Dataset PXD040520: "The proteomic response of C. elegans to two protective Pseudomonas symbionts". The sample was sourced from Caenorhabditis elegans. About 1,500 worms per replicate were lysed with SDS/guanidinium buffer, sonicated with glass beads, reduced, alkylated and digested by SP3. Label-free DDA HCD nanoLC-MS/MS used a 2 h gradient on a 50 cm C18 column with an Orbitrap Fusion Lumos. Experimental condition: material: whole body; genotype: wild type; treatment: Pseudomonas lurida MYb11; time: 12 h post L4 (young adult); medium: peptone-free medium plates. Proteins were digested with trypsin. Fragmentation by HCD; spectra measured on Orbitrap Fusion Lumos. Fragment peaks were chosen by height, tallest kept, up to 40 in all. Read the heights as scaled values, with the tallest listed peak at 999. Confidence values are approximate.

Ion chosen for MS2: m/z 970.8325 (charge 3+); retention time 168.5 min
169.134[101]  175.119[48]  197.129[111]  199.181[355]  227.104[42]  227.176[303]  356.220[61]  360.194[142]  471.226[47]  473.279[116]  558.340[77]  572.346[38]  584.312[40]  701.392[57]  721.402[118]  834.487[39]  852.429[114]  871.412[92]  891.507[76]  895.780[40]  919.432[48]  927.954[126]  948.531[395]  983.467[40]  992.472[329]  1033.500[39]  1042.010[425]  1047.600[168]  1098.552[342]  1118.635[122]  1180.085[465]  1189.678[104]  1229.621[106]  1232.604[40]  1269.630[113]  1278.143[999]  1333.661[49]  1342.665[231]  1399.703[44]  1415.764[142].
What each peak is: 169.134 [internal-PV-CO] | 175.119 [y1] | 197.129 [internal-PV] | 199.181 [a2] | 227.104 [internal-EP] | 227.176 [b2] | 356.220 [b3] | 360.194 [internal-PVY] | 473.279 [internal-PVYL] | 558.340 [y5] | 572.346 [internal-PVYLV] | 721.402 [y6] | 834.487 [y7] | 852.429 [y16²⁺] | 891.507 [y8] | 948.531 [y9] | 983.467 [y18-H2O²⁺] | 992.472 [y18²⁺] | 1033.500 [y19-NH3²⁺] | 1042.010 [y19²⁺] | 1047.600 [y10] | 1098.552 [y20²⁺] | 1118.635 [y11] | 1180.085 [y21²⁺] | 1189.678 [y12] | 1229.621 [y22²⁺] | 1269.630 [y23-NH3²⁺] | 1278.143 [y23²⁺] | 1333.661 [y24-H2O²⁺] | 1342.665 [y24²⁺] | 1415.764 [y14]
Putative peptide: LLEPVYLVEIQC(+57.02)PEAAVGGIYGVLNR plus a potassium ion in place of a proton (+37.956 Da), site not determined
Posterior probability: 90%
Protein match: Elongation factor 2 (eef-2, P29691)
Residues: 734-759
Neutral mass: 2909.476 Da